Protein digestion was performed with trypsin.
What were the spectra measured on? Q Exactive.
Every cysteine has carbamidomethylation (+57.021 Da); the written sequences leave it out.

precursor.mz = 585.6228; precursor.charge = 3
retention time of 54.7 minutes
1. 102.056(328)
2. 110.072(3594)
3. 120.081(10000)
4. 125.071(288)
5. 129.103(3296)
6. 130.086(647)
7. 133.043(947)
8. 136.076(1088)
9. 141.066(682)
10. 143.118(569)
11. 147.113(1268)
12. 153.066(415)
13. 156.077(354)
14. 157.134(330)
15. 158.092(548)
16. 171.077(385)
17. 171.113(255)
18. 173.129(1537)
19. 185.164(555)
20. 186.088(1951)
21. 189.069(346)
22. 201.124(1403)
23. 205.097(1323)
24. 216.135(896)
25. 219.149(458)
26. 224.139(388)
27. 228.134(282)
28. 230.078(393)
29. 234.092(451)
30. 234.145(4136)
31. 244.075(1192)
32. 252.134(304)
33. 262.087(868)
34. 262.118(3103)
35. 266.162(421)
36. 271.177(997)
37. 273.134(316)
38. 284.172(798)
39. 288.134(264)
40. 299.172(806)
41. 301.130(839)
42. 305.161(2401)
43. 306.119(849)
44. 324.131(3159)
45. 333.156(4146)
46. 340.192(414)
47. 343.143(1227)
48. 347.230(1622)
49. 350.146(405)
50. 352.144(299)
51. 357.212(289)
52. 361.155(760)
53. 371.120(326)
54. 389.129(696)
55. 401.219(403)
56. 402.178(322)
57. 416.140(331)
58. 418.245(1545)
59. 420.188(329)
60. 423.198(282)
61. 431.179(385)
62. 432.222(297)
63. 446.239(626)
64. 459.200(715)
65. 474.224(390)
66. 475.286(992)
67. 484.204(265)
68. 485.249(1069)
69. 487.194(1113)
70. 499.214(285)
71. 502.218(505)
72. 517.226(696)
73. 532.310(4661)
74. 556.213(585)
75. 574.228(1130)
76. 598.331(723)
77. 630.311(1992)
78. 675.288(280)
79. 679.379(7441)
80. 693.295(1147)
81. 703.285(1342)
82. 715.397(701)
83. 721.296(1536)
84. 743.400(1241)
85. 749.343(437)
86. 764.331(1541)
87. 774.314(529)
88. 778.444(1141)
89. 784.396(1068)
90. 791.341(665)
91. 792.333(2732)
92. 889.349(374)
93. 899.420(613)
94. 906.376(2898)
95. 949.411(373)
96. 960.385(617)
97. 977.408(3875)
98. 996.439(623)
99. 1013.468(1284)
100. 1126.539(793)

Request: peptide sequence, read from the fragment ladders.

Precursor at m/z 585.6228 and 3+, hence neutral mass 1753.847 Da.

y ladder (C-terminus first), start = water + proton (19.018):
y1 147.113: +128.095 = K
y2 234.145: +87.032 = S
y3 347.230: +113.085 = L/I
y? 475.286: +128.056 = a gap consistent with Q, or A + G
y? 532.310: +57.024 = G
y? 679.379: +147.069 = F
y? 778.444: +99.065 = V
From the last y ion to the intact peptide (MH+): 976.41 = a stretch that the mass alone does not identify

The b ions, taken from the N-terminus, build up from a proton (1.007):
b? 324.131: +323.124 = a gap consistent with H + W
b? 487.194: +163.063 = Y
b? 574.228: +87.034 = S
b? 721.296: +147.068 = F
b? 792.333: +71.037 = A
b? 906.376: +114.043 = N
b? 977.408: +71.032 = A

The steps fix {323.124}YSFANAVFG{128.056}LSK, where a mass stands for residues that they leave open. Mass does not tell L from I, so L stands for either.

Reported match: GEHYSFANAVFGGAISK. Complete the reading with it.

GEH accounts for the 323.124 gap (calc. 323.123).
GA accounts for the 128.056 gap (calc. 128.059).
The whole peptide comes to 1753.842 Da, against 1753.847 measured.

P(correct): 99%
Assigned peaks: immonium E at 102.056; immonium H at 110.072; immonium F at 120.081; y1-18 at 129.103; y1-17 at 130.086; immonium Y at 136.076; AV-28 internal at 143.118; y1 at 147.113; AN-28 internal at 158.092; AV internal at 171.113; AN internal at 186.088; y4-17^2 at 201.124; FG internal at 205.097; y2-18 at 216.135; y2 at 234.145; FGG internal at 262.118; HY-28 internal at 273.134; GGAI internal at 299.172; HY internal at 301.130; b3-18 at 306.119; b3 at 324.131; FAN internal at 333.156; y7^2 at 340.192; y3 at 347.230; b6-18^2 at 352.144; b6^2 at 361.155; SFAN internal at 420.188; NAVF internal at 432.222; a4 at 459.200; y5 at 475.286; b4 at 487.194; y6 at 532.310; b5-18 at 556.213; b5 at 574.228; y7 at 679.379; b6-18 at 703.285; b6 at 721.296; b7-18 at 774.314; y8 at 778.444; b7 at 792.333; b8-17 at 889.349; b8 at 906.376; b9-17 at 960.385; b9 at 977.408